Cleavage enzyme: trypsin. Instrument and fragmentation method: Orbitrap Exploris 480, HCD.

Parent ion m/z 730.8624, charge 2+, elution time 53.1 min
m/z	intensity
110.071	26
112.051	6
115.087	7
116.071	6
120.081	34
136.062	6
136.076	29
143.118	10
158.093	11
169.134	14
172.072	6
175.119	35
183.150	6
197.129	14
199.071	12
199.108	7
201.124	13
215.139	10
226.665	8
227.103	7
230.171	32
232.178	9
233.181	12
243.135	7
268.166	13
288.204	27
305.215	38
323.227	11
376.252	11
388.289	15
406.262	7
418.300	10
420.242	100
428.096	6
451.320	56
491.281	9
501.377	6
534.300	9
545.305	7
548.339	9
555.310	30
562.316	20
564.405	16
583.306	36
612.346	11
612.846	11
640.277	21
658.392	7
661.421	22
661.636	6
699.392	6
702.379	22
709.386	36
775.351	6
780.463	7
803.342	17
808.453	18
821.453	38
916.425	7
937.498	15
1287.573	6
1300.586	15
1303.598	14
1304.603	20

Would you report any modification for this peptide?
Yes - a TMTpro tag on the N-terminus and methylthio (MMTS) blocking on C2.

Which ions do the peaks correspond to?
175.12 -> y1 +R | 288.20 -> y2 +L | 545.31 -> y4 +QE | 658.39 -> y5 +I | 821.45 -> y6 +Y | 376.25 -> b1 +[TMTpro]-A | 640.28 -> b3 +C[Methylthio]D | 803.34 -> b4 +Y | 916.43 -> b5 +I | 158.09 -> y1-NH3 | 136.08 -> immonium Y | 305.22 -> tag ion

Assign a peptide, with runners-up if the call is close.
[TMTpro]-AC[Methylthio]DYIQELR
Estimated confidence: 0.99
Also possible: nothing close

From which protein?
Upstream stimulatory factor 1 (USF1, P22415), residues 247 to 255.

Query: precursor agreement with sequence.
m/z calculated: 730.8635. Resulting error: -1.5 ppm.